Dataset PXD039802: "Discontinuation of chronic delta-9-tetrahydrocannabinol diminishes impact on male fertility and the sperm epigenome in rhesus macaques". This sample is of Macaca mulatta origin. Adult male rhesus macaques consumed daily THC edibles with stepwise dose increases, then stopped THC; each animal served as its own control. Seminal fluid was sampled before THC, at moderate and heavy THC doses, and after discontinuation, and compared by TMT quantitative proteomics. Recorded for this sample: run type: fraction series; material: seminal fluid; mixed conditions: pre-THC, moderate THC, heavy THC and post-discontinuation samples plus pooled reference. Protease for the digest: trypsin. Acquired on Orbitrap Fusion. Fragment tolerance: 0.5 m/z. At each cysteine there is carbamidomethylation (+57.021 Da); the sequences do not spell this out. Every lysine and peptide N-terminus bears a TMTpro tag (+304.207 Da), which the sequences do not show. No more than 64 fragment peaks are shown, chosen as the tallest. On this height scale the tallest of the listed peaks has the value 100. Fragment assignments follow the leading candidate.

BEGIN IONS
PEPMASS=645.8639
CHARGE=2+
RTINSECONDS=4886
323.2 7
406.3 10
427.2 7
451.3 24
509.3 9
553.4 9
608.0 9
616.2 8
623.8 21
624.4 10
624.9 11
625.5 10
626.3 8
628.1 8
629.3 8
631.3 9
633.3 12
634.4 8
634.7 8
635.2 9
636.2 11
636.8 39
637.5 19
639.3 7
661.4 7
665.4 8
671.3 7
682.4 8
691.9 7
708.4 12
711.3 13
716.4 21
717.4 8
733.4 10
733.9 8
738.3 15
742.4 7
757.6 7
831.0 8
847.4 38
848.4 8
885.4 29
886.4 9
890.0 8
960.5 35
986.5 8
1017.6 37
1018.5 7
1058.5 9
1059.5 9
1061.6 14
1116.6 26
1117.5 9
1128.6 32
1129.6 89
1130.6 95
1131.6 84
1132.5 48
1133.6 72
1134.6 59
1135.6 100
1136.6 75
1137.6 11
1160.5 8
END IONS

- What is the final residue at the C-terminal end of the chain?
  R (arginine).

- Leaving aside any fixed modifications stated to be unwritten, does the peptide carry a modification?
  Modifications to report: none.

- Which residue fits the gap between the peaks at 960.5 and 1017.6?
  The gap comes to 57.1. The residue that fits is glycine (G), residue mass 57.0.

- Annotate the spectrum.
  738.3 [y6+] | 885.4 [y7+] | 406.3 [b1+] | 553.4 [b2+] | 716.4 [b3+] | 847.4 [b4+] | 960.5 [b5+] | 1017.6 [b6+] | 1116.6 [b7+] | 427.2 [y4-NH3+] | 636.8 [precursor-H2O++] | 717.4 [b3+ isotope] | 848.4 [b4+ isotope] | 886.4 [y7+ isotope] | 1018.5 [b6+ isotope] | 1117.5 [b7+ isotope]

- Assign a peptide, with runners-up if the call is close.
    TFYMLGVR 0.99

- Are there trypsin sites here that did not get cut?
  The peptide contains none.

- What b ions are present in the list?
  b1, b2, b3, b4, b5, b6 and b7.

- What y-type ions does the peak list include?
  y6 and y7.

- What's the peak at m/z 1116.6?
  The peak at m/z 1116.6 is assigned to b7+, which represents the first 7 residues (TFYMLGV), charge 1+.